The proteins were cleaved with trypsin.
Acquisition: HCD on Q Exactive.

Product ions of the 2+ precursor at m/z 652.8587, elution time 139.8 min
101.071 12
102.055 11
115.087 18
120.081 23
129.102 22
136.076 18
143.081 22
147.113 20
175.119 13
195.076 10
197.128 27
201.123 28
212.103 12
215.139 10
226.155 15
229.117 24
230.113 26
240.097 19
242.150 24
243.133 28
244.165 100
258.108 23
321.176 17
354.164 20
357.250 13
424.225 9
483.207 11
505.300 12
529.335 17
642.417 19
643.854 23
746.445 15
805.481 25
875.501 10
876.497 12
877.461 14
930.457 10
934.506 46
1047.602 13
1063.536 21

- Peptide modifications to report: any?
  No, nothing to report.

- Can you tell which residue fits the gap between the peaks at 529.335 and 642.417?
  With a residue mass of 113.084, leucine or isoleucine (L/I) matches the gap of 113.082.

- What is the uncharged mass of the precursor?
  Neutral mass = 2 × (m/z − 1.00728) = 1303.703 Da.

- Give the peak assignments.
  {"147.113": "y1 +K", "244.165": "y2 +P", "357.250": "y3 +L", "529.335": "y5 +TA", "642.417": "y6 +L", "805.481": "y7 +Y", "1047.602": "y9 +LE", "258.108": "b2 +QE", "129.102": "y1-H2O", "226.155": "y2-H2O", "240.097": "b2-H2O", "354.164": "b3-NH3", "483.207": "b4-NH3", "930.457": "b8-H2O", "101.071": "a1", "230.113": "a2", "643.854": "p-H2O(2+)", "197.128": "int LT-H2O", "215.139": "int LT", "243.133": "int EL", "102.055": "imm E", "136.076": "imm Y"}

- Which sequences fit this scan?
  QELEYLTALPK
Certainty: 99%
Further peaks fit a co-eluting peptide: AAVEGMLQALSSK, charge 2, m/z 652.85; its peaks: b2 143.081, b3 242.150, y3 321.176, y5 505.300, y9 934.506